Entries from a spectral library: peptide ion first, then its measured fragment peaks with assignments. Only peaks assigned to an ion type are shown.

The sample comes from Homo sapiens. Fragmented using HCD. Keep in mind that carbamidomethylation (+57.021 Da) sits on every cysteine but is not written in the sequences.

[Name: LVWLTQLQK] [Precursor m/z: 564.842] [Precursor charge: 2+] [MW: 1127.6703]
MZ,norm. int.,ion
101.07,6,immonium Q
129.10,14,y1-H2O
130.09,7,y1-NH3
147.11,11,y1
159.09,97,immonium W
185.17,100,a2
212.10,3,int(TQ-H2O)
213.16,16,b2
214.16,2,int(QL-CO)
230.11,24,int(TQ)
242.15,12,int(QL)
257.16,10,y2-H2O
258.15,15,y2-NH3
258.16,2,int(VW-CO)
272.18,27,int(WL-CO)
275.17,14,y2
286.16,6,int(VW)
300.17,17,int(WL)
325.19,13,int(LTQ-H2O)
343.20,21,int(LTQ)
383.21,4,int(WLT-H2O)
388.26,20,y3
399.24,6,b3
401.22,8,int(WLT)
456.28,6,int(LTQL)
471.26,3,int(TQLQ)
498.30,4,y4-H2O
499.29,7,y4-NH3
516.32,10,y4
529.28,6,int(WLTQ)
600.34,3,y5-NH3
617.36,37,y5
730.45,26,y6
898.52,2,y7-H2O
899.50,3,y7-NH3
916.53,22,y7
Assignment confidence: 99%

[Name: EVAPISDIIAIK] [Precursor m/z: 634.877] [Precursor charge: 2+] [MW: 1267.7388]
MZ,norm. int.,ion
102.06,5,a1
129.10,23,y1-H2O
130.09,5,y1-NH3
141.10,13,int(AP-CO)
147.11,18,y1
157.13,9,int(IA-CO)
169.10,14,int(AP)
183.15,65,int(PI-CO)
185.13,8,int(IA)
201.12,75,a2
211.11,18,b2-H2O
211.14,22,int(PI)
229.12,56,b2
260.20,8,y2
282.14,12,b3-H2O
298.18,4,int(PIS)
300.15,11,b3
331.23,14,y3
413.20,15,int(PISD)
444.32,10,y4
485.30,100,y9++
520.82,13,y10++
526.29,14,int(PISDI)
557.40,10,y5
597.32,10,b6
639.37,5,int(PISDII)
672.43,4,y6
759.46,85,y7
872.54,28,y8
969.60,70,y9
1040.62,27,y10
Assignment confidence: 99%